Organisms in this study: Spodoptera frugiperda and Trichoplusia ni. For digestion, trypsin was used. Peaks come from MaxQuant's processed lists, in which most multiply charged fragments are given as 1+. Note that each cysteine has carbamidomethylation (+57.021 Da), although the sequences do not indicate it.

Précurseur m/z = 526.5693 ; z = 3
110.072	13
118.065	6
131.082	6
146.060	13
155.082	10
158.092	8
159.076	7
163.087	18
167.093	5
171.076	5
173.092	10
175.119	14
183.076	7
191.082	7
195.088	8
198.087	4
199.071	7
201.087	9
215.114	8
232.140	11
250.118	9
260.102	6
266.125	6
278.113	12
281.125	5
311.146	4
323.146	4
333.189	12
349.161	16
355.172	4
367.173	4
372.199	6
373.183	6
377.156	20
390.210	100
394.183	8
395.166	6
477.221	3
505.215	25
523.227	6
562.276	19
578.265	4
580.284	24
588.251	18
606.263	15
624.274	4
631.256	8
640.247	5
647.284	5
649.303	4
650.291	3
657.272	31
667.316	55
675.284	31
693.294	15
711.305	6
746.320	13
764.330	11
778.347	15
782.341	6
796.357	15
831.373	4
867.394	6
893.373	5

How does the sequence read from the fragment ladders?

Converting the precursor at m/z 526.5693 (3+) to neutral mass gives 1576.686 Da.

y series | from C-terminus | start H2O + H+ (19.018):
y1 175.119: +156.101 = R
y2 232.140: +57.021 = G
y3 333.189: +101.049 = T
y4 390.210: +57.021 = G
y5 580.284: +190.074 = W(+3.99)
y6 667.316: +87.032 = S
y7 796.357: +129.041 = E
y8 867.394: +71.037 = A
From the final y ion to the full peptide (MH+): 710.30 = unidentified residues

Take a proton (1.007) as the start and read the b series from the N-terminus:
b2 201.087: +200.080 = a gap, perhaps A + E
b4 395.166: +194.079 = a gap, perhaps G + H
b5 523.227: +128.061 = Q
b6 624.274: +101.047 = T
b7 711.305: +87.031 = S
b8 782.341: +71.036 = A

Sequence with mass gaps: [200.080 Da][194.079 Da]QTSAESW[+3.9949]GTGR.

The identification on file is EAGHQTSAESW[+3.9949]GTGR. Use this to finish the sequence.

EA weighs 200.080, for the gap of 200.080.
GH weighs 194.080, for the gap of 194.079.
The peptide's calculated mass is 1576.687 Da.

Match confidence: 0.90
Ions assigned: 175.119 y(1); 232.140 y(2); 333.189 y(3); 390.210 y(4); 580.284 y(5); 667.316 y(6); 796.357 y(7); 867.394 y(8); 201.087 b(2); 395.166 b(4); 198.087 b(4)²⁺; 523.227 b(5); 624.274 b(6); 711.305 b(7); 782.341 b(8); 158.092 y(1)-NH3; 215.114 y(2)-NH3; 372.199 y(4)-H2O; 373.183 y(4)-NH3; 562.276 y(5)-H2O; 649.303 y(6)-H2O; 650.291 y(6)-NH3; 778.347 y(7)-H2O; 183.076 b(2)-H2O; 377.156 b(4)-H2O; 505.215 b(5)-H2O; 606.263 b(6)-H2O; 693.294 b(7)-H2O; 764.330 b(8)-H2O; 893.373 b(9)-H2O; 173.092 a(2); 367.173 a(4); 131.082 int. SA-CO; 159.076 int. SA; 167.093 int. GH-CO; 195.088 int. GH; 250.118 int. SW[+3.9949]-CO; 260.102 int. SW[+3.9949]-H2O; 266.125 int. HQ; 278.113 int. SW[+3.9949]; 323.146 int. GHQ; 394.183 int. AGHQ; 110.072 imm. H